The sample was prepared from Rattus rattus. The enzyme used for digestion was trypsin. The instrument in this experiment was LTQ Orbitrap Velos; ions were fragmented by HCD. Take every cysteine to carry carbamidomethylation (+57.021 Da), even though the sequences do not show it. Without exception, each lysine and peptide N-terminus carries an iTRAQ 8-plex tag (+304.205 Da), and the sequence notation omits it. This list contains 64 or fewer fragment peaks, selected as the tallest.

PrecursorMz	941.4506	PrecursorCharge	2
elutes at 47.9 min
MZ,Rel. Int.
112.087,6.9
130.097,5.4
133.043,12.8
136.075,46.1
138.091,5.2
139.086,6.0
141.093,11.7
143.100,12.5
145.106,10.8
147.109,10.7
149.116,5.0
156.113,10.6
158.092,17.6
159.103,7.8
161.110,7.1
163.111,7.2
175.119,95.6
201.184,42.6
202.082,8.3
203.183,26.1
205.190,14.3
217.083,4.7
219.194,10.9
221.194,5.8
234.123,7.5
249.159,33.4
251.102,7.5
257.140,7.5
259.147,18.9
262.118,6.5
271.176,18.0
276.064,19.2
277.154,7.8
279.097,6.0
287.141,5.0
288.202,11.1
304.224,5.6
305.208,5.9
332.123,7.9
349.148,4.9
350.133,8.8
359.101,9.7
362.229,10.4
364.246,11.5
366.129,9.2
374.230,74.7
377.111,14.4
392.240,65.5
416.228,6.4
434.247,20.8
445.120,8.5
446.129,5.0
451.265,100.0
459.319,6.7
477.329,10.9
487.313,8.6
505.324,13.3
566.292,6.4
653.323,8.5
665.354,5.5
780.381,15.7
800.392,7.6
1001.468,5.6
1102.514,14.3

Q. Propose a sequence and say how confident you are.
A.
  SICDTSNFSDYIR	0.99

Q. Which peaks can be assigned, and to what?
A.
451.265 → y_3
175.119 → y_1
392.240 → b_1
136.075 → imm Y
249.159 → YI-CO internal
276.064 → CD internal
271.176 → y_2-NH3
158.092 → y_1-NH3
780.381 → b_4
377.111 → CDT internal
1102.514 → y_9
505.324 → b_2
133.043 → imm C(cam)
364.246 → a_1
288.202 → y_2
477.329 → a_2
359.101 → CDT-H2O internal
366.129 → SDY internal
350.133 → FSD internal
487.313 → b_2-H2O
653.323 → y_5
202.082 → SN internal
332.123 → FSD-H2O internal
277.154 → YI internal
800.392 → y_6
251.102 → DY-CO internal
234.123 → NF-CO internal
112.087 → imm R-NH3
262.118 → NF internal
566.292 → y_4
279.097 → DY internal
305.208 → whole tag
1001.468 → y_8
665.354 → b_3
349.148 → SNF internal
217.083 → DT internal